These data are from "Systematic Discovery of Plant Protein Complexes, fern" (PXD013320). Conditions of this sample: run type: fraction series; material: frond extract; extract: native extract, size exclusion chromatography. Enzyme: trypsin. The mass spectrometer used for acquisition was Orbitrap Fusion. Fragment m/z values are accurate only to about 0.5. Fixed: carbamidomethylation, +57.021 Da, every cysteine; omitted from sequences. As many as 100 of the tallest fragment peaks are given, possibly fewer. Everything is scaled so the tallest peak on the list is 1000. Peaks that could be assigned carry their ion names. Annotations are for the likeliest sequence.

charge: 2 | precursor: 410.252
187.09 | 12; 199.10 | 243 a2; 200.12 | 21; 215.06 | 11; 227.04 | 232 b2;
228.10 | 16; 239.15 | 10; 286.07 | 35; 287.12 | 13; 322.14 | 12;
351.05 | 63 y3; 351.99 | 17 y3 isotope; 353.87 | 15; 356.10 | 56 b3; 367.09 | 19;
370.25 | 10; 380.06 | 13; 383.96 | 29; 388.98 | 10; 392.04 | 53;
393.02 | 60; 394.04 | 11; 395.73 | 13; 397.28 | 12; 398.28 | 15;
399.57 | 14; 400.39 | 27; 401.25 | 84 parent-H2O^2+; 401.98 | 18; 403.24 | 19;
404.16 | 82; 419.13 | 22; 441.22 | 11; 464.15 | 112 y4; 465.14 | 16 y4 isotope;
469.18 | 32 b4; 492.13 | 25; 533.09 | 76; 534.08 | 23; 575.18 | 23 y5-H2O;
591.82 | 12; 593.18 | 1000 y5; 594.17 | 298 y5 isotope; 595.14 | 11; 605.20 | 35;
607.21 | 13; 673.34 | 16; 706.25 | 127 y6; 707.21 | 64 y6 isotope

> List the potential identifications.
1) LLELGFK (95%)